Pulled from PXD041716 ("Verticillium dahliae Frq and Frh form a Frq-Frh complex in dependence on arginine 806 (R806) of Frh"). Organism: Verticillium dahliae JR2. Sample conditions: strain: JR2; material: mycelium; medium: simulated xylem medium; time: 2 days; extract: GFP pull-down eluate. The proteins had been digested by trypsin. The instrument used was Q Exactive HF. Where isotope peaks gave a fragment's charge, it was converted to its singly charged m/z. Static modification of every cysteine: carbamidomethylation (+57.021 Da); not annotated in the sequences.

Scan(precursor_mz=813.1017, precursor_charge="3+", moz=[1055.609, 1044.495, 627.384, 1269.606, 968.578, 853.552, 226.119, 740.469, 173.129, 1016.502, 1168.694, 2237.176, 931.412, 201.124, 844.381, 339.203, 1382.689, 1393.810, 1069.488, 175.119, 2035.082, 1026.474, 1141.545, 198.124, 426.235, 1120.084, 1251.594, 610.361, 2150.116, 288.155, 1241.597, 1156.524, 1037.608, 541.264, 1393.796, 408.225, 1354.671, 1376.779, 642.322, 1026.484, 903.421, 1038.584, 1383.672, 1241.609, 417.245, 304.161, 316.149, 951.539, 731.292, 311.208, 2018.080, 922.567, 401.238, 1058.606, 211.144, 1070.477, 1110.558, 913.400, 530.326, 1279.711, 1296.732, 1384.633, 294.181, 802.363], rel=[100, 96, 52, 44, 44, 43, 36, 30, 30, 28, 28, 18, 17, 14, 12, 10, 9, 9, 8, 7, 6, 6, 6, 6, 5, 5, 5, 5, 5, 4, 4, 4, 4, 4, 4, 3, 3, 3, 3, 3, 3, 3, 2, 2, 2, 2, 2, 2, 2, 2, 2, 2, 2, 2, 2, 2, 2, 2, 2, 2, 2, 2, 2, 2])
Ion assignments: 173.129 = a2, 175.119 = y1, 198.124 = int(PQ-CO), 201.124 = b2, 211.144 = int(LP), 226.119 = int(PQ), 288.155 = b3, 304.161 = y2, 316.149 = int(LSD), 339.203 = int(LPQ), 417.245 = y3, 426.235 = int(PQIS), 530.326 = y4, 541.264 = int(PQISN[Deamidated]), 610.361 = y5-NH3, 627.384 = y5, 740.469 = y6, 802.363 = b7, 853.552 = y7, 903.421 = a8, 913.400 = b8-H2O, 931.412 = b8, 968.578 = y8, 1016.502 = a9, 1026.484 = b9-H2O, 1037.608 = y9-H2O, 1038.584 = y9-NH3, 1044.495 = b9, 1055.609 = y9, 1141.545 = b10, 1168.694 = y10, 1241.609 = a11, 1251.594 = b11-H2O, 1269.606 = b11, 1376.779 = y12-NH3, 1382.689 = b12, 1393.810 = y12, 2018.080 = y17-NH3, 2237.176 = y19
Matches:
1) SLSDQDRELPQISN[Deamidated]LLPLLER: 99%
Chemical formula: C105H177N29O37
Calculated monoisotopic mass: 2436.2860 Da
Matched intensity: 88%
Backbone bonds with an ion: 16 of 20
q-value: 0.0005